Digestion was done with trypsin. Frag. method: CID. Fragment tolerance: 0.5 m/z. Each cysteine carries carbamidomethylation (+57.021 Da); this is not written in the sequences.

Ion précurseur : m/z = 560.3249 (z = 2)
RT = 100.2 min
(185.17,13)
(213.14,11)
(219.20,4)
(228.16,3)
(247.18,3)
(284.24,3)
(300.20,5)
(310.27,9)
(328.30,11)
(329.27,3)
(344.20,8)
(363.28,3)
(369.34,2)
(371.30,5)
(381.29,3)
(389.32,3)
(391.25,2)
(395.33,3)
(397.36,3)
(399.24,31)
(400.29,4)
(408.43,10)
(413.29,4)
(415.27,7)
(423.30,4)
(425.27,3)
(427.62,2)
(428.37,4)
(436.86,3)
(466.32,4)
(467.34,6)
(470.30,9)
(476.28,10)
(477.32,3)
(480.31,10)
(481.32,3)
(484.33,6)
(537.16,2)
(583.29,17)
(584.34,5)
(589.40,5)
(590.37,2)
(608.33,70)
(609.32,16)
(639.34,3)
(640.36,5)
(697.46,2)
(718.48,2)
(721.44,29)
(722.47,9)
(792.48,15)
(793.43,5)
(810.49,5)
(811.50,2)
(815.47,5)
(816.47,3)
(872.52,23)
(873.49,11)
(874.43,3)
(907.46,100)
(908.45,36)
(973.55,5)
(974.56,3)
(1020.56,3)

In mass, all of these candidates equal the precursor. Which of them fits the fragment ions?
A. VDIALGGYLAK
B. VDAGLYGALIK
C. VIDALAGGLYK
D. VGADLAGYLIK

Chosen: C (VIDALAGGLYK). Tally of matched b and y ions: 7 for A, 3 for B, 17 for C and 5 for D.

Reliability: 0.99
Fragment annotation: a2 at 185.17 | b2 at 213.14 | a3 at 300.20 | y2 or b3-H2O at 310.27 | b3 at 328.30 | a4 at 371.30 | b4-H2O at 381.29 | b4 at 399.24 | b4 M+1 at 400.29 | y3 at 423.30 | y4 at 480.31 | y4 M+1 at 481.32 | a5 at 484.33 | b6 at 583.29 | b6 M+1 at 584.34 | y6 at 608.33 | y6 M+1 at 609.32 | b7 at 640.36 | b8 at 697.46 | y7 at 721.44 | y7 M+1 at 722.47 | y8 at 792.48 | y8 M+1 at 793.43 | b9 at 810.49 | b9 M+1 at 811.50 | y9 at 907.46 | y9 M+1 at 908.45 | b10 at 973.55 | b10 M+1 at 974.56 | y10 at 1020.56